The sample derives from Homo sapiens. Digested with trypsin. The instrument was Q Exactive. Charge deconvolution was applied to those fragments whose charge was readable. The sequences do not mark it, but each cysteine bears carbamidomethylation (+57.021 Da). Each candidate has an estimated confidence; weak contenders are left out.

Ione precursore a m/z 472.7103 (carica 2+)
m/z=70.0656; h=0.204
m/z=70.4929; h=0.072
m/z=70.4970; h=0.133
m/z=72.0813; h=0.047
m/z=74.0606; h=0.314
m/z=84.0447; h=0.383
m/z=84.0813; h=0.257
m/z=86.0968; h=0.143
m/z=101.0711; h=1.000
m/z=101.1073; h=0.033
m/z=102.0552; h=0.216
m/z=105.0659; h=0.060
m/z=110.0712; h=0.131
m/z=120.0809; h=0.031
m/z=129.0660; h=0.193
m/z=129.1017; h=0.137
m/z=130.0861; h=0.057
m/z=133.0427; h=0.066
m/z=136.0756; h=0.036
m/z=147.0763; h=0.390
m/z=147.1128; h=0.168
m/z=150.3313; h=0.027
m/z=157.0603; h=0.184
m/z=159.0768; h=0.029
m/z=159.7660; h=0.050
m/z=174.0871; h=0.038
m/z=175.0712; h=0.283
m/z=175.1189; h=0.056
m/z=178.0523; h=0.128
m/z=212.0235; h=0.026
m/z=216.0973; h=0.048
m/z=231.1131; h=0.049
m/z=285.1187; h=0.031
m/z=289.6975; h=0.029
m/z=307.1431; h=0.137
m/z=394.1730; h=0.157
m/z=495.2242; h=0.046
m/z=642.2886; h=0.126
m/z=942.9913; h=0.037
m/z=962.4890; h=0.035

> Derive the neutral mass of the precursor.
M = (m/z − 1.00728) × 2 = 943.406 Da.

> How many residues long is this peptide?
Residues: 8.

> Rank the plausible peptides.
SSQFTSCK
Confidence: 99%

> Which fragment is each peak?
101.0711 is immonium Q, 147.0763 is a2, 84.0447 is immonium Q-NH3, 74.0606 is immonium T, 175.0712 is b2, 84.0813 is immonium K-NH3, 157.0603 is b2-H2O, 147.1128 is y1, 394.1730 is y3, 129.1017 is y1-H2O, 307.1431 is y2, 642.2886 is y5, 133.0427 is immonium C(cam), 130.0861 is y1-NH3, 495.2242 is y4, 101.1073 is immonium K, 285.1187 is b3-H2O, 120.0809 is immonium F

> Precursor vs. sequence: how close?
The m/z should be 472.7107 in theory, so the error is -0.9 ppm.

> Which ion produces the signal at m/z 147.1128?
mz=147.1128; ion=y1; description=the last residue (K), charge 1+